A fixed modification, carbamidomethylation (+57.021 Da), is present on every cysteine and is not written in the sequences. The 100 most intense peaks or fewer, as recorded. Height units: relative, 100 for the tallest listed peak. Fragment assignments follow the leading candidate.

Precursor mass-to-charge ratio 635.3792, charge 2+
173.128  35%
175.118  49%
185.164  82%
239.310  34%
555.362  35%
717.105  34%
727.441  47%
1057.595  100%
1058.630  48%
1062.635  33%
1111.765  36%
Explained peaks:
y1	175.118
a2	185.164
y5	555.362
y7	727.441
y11	1057.595
First choice: LVSAATATGLPLR - 0.90
Chemical formula: C56H100N16O17; Calculated mass: 1268.7452 Da; Intensity explained: 59%; Cleavages seen: 4 of 12; Precursor neutral mass: 1268.744 Da; Order not shown by the fragments: L1-V2, S3-T6, A7-T8, G9-L12

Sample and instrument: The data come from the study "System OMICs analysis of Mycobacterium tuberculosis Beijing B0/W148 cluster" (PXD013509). Sample origin: Mycobacterium tuberculosis. Sample details: material: cells; medium: Middlebrook 7H9 with OADC; extract: whole-cell lysate, in-gel trypsin digest. Proteolysis was carried out with trypsin. The data come from Q Exactive.